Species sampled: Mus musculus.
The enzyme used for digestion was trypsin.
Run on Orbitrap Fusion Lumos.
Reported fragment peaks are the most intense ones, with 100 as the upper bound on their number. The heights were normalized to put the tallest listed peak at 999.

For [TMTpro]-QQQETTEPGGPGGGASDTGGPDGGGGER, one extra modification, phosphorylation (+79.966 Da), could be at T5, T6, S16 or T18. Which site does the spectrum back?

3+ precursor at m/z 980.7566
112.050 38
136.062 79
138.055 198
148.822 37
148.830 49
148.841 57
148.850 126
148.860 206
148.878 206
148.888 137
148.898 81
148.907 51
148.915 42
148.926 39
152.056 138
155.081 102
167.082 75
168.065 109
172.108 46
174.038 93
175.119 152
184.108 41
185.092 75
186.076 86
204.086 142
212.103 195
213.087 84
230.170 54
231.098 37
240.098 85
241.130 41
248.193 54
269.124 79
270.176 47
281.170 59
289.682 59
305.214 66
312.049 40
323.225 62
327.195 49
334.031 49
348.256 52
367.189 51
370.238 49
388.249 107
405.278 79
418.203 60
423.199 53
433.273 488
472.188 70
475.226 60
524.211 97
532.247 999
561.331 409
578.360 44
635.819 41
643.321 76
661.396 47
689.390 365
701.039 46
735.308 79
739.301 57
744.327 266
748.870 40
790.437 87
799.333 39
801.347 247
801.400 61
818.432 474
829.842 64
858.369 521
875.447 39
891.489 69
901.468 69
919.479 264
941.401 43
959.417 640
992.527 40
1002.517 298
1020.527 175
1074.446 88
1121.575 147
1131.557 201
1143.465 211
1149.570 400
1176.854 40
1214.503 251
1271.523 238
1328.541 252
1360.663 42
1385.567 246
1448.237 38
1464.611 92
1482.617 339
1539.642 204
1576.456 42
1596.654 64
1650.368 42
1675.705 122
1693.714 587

Position of the modification: S16. Written out: [TMTpro]-QQQETTEPGGPGGGAS[Phospho]DTGGPDGGGGER. y11 at 959.417 and y12 at 1074.446 can be explained by S16 but not by T18. S16 accounts for b6 at 1020.527, b7 at 1149.570 and b10 at 1360.663, which T6 cannot do. For b5 at 919.479, b6 at 1020.527 and b7 at 1149.570, S16 gives a match and placement on T5 gives none.

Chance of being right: 0.99
Fragment annotation:
- 175.12: y1
- 418.20: y4
- 475.23: y5
- 532.25: y6
- 744.33: y8
- 801.35: y9
- 858.37: y10
- 959.42: y11
- 1074.45: y12
- 433.27: b1
- 561.33: b2
- 689.39: b3
- 818.43: b4
- 919.48: b5
- 1020.53: b6
- 1149.57: b7
- 1360.66: b10
- 941.40: y11-H2O
- 1143.47: y13-H3PO4
- 1214.50: y14-H3PO4
- 1271.52: y15-H3PO4
- 1328.54: y16-H3PO4
- 1385.57: y17-H3PO4
- 1482.62: y18-H3PO4
- 1539.64: y19-H3PO4
- 1596.65: y20-H3PO4
- 1693.71: y21-H3PO4
- 801.40: b4-NH3
- 901.47: b5-H2O
- 1002.52: b6-H2O
- 1131.56: b7-H2O
- 405.28: a1
- 661.40: a3
- 790.44: a4
- 891.49: a5
- 992.53: a6
- 1121.58: a7
- 155.08: PG internal
- 185.09: PD-CO internal
- 212.10: PGG internal
- 213.09: PD internal
- 231.10: ET internal
- 269.12: GGPG internal
- 423.20: PGGPGG internal
- 305.21: tag ion